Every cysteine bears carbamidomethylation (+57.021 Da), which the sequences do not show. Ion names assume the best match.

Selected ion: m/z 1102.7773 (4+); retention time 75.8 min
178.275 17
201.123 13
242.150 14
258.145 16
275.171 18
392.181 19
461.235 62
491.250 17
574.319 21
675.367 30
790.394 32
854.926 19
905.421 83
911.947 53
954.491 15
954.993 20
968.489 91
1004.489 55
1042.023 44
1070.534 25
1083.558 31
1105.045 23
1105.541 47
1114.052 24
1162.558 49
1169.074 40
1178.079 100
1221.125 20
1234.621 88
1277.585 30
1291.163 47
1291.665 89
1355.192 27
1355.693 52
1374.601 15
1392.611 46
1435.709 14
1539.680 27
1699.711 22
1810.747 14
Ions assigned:
m/z 275.171: y2 +QK
m/z 461.235: y4 +GE
m/z 574.319: y5 +L
m/z 675.367: y6 +T
m/z 905.421: y8 +DD
m/z 1004.489: y9 +V
m/z 1105.541: y10 +T
m/z 1162.558: y11 +G
m/z 1277.585: y12 +D
m/z 1392.611: y13 +D
m/z 1539.680: y14 +F
m/z 1699.711: y15 +C
m/z 392.181: b3 +DIY
m/z 491.250: b4 +V
m/z 790.394: b7 +LDA
m/z 1083.558: b9 +HR
m/z 854.926: b14^2
m/z 911.947: b15^2 +N
m/z 968.489: b16^2 +I
m/z 1042.023: b17^2 +F
m/z 1070.534: b18^2 +G
m/z 1114.052: b19^2 +S
m/z 1178.079: b20^2 +Q
m/z 1234.621: b21^2 +I
m/z 1291.163: b22^2 +I
m/z 1355.192: b23^2 +Q
m/z 258.145: y2-NH3
m/z 1374.601: y13-H2O
m/z 1810.747: y16-NH3
m/z 1105.045: b19-H2O^2
m/z 1169.074: b20-H2O^2
m/z 201.123: a2
m/z 242.150: int QI
m/z 1291.665: b22^2 iso1
m/z 1355.693: b23^2 iso1
Suggested sequence: DIYVLDAHRPWNLDNIFGSQIIQCFDDGTVDDTLGEQK
Match confidence: 98%
Error: +1.1 ppm
Explained intensity: 94%
Bonds covered: 25 of 37
From protein: Cell division control protein 45 (CDC45, Q08032)

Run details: Source species: Saccharomyces cerevisiae. Experimental condition: run type: fraction series; material: purified MCM2-7 double hexamer-Sld3/Sld7 protein complex; treatment: BS3 crosslinking; dose: 5 mM BS3; extract: tryptic peptides, size exclusion enriched crosslinked peptides; fraction: SEC fraction 6. The protease used was trypsin. Instrument for these spectra: Orbitrap Fusion Lumos.